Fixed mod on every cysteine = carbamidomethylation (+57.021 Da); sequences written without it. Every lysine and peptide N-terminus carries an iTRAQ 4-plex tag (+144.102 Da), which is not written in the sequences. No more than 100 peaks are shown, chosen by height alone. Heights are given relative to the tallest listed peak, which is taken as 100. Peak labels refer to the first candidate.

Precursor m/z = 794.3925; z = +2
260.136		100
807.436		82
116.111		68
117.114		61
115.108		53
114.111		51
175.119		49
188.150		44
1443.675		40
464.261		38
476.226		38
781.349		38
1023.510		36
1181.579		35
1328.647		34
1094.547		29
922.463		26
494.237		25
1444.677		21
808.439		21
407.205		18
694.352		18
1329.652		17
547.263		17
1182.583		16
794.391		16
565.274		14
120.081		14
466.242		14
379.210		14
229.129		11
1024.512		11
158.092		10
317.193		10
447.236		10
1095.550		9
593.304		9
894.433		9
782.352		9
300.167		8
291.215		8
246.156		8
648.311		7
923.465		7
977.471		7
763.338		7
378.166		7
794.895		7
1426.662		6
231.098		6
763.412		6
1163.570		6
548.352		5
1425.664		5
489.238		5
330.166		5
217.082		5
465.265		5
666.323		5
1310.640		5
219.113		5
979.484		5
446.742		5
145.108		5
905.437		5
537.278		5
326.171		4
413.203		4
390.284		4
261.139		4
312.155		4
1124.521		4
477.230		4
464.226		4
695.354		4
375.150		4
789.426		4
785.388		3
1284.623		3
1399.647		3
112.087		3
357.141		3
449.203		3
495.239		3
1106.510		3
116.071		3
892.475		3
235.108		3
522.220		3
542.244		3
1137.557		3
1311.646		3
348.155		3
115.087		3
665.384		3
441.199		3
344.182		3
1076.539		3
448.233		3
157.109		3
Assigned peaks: y1 +R 175.12; y2 +A 246.16; y3 +A 317.19; y4 +F 464.26; y5 +E 593.30; y6 +T 694.35; y7 +L 807.44; y8 +D 922.46; y9 +T 1023.51; y10 +A 1094.55; y11 +S 1181.58; y12 +F 1328.65; b1 +D 260.14; b2 +F 407.21; b3 +S 494.24; b4 +A 565.27; b5 +T 666.32; b6 +D 781.35; b7 +L 894.43; b9 +TE 1124.52; y1-H2O 157.11; y1-NH3 158.09; y2-NH3 229.13; y3-NH3 300.17; y4-NH3 447.24; y7-H2O 789.43; y8-NH3 905.44; y10-H2O 1076.54; y11-H2O 1163.57; y12-H2O 1310.64; b3-H2O 476.23; b4-H2O 547.26; b5-H2O 648.31; b6-H2O 763.34; b8-H2O 977.47; b9-H2O 1106.51; a2 379.21; a3 466.24; a4 537.28; p-H2O^2+ 785.39; p^2+ 794.39; int(TD) 217.08; int(FA) 219.11; int(TE) 231.10; int(FS) 235.11; int(TDL-H2O) 312.16; int(LTE-H2O) 326.17; int(TDL) 330.17; int(LTE) 344.18; int(EFA) 348.16; int(SATD) 375.15; int(TEF) 378.17; int(TEFA) 449.20; Imm-R-NH3 112.09; Imm-F 120.08; intact tag 145.11; tag reporter 114.11; tag reporter 115.11; tag reporter 116.11; tag reporter 117.11; b1 M+1 261.14; y4 M+1 465.27; b3-H2O M+1 477.23; b3 M+1 495.24; y6 M+1 695.35; b6 M+1 782.35; p^2+ M+1 794.90; y7 M+1 808.44; y8 M+1 923.47; y9 M+1 1024.51; y10 M+1 1095.55; y11 M+1 1182.58; y12-H2O M+1 1311.65; y12 M+1 1329.65
Matches: {"DFSATDLTEFAAR": "high, 99%"}
Chemical formula: C67[13C]3H106N17[15N]O24 | Calculated monoisotopic mass: 1586.7698 Da | Error: +0.4 ppm | Backbone bonds with an ion: 12 of 12 | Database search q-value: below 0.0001 | Taxon: Mus musculus | Observed mass: 1586.770 Da | Order not fixed by the main ion series: none

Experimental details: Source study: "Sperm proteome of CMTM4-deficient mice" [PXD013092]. The sample comes from Mus musculus. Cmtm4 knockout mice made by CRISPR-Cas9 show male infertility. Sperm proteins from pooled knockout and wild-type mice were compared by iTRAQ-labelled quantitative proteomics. Recorded for this sample: material: sperm; itraq mix: Cmtm4 knockout and wild type. The peptides come from proteins digested with trypsin. Source instrument: Q Exactive.